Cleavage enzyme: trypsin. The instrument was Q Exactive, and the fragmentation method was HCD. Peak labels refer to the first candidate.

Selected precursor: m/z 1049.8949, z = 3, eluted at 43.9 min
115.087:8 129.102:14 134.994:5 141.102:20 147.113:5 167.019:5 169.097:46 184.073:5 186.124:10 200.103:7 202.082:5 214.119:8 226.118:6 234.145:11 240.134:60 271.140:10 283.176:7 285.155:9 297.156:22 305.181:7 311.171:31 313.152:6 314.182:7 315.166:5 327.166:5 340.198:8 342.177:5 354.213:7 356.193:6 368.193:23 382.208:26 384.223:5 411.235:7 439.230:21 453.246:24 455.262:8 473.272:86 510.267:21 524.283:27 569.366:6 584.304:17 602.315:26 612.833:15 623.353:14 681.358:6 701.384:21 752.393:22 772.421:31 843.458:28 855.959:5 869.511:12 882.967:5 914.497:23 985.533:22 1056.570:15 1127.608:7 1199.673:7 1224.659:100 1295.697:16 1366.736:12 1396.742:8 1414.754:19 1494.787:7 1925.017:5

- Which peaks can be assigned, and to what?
  1224.659: y14 | 473.272: y5 | 240.134: int APA | 169.097: int AP | 772.421: y8 | 311.171: int APAA | 843.458: y9 | 602.315: y6 | 382.208: int PAAAA | 453.246: int PAAAAA | 368.193: int PAAGA | 914.497: y10 | 985.533: y11 | 297.156: int PAAG | 439.230: int PAAGAA | 701.384: y7 | 141.102: int AP-CO | 1414.754: b15 | 584.304: y6-H2O | 1295.697: y15 | 1056.570: y12 | 612.833: y14 2+ | 129.102: y1-H2O | 1366.736: y16 | 869.511: b8 | 234.145: y2 | 186.124: int NV-CO | 271.140: int NVG | 285.155: int AAAA | 455.262: y5-H2O | 1396.742: b15-H2O | 214.119: int NV | 200.103: int AAG | 305.181: y3 | 1199.673: b12 | 1494.787: y18 | 1127.608: y13 | 313.152: int GSAP | 569.366: b5 | 855.959: b19 2+ | 184.073: int SN-H2O | 327.166: int SAPA | 147.113: y1 | 882.967: b20-NH3 2+ | 202.082: int SN | 315.166: int LSN

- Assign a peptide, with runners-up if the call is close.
  VKDLLSNVGSSVGSAPAAGAAAPAAAAAAVEPAASK (prob. 99%)

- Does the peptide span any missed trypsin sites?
  The number of missed sites is 1: after K2.

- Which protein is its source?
  Large ribosomal subunit protein P1 (BOX15_Mlig018849g4, A0A267E1A5), residues 58 to 93.